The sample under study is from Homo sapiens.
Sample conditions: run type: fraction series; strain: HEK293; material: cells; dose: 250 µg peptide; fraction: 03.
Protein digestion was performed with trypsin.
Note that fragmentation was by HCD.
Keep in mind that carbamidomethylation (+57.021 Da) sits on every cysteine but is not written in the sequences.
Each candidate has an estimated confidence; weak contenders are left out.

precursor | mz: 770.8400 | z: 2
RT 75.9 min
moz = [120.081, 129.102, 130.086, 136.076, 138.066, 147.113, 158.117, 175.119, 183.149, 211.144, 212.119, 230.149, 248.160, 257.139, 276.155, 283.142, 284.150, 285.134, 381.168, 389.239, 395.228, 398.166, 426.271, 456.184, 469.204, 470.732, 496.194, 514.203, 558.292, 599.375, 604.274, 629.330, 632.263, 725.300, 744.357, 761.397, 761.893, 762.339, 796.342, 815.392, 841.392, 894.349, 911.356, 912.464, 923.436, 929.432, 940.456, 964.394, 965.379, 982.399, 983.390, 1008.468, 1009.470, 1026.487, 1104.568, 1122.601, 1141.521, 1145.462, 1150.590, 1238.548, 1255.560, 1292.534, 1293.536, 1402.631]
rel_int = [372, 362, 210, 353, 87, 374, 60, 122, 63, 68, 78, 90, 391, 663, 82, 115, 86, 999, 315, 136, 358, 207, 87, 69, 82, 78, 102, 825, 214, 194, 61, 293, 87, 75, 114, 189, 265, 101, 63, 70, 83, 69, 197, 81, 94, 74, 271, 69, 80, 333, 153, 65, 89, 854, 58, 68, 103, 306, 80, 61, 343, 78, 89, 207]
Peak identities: {"147.113": "y1", "248.160": "y2", "395.228": "y3", "558.292": "y4", "629.330": "y5", "744.357": "y6", "815.392": "y7", "929.432": "y8", "1026.487": "y9", "1141.521": "y10", "1255.560": "y11", "1402.631": "y12", "285.134": "b2", "514.203": "b4", "725.300": "b6", "796.342": "b7", "911.356": "b8", "456.184": "b8++", "982.399": "b9", "1145.462": "b10", "1292.534": "b11", "129.102": "y1-H2O", "130.086": "y1-NH3", "230.149": "y2-H2O", "1008.468": "y9-H2O", "1009.470": "y9-NH3", "381.168": "b3-H2O", "496.194": "b4-H2O", "964.394": "b9-H2O", "965.379": "b9-NH3", "257.139": "a2", "283.142": "internal-PNA", "398.166": "internal-DPNA", "469.204": "internal-PNADA", "632.263": "internal-PNADAY", "120.081": "Imm-F", "136.076": "Imm-Y", "1293.536": "b11 isotope"}
Best hit: HFNDPNADAYFTK at M+1 [fairly high]
PTMs: none; Calculated mass: 1538.6790 Da; Intensity explained: 78%; Source protein: PAN2-PAN3 deadenylation complex subunit PAN3 (PAN3, Q58A45); Residues: 582-594; Species: Homo sapiens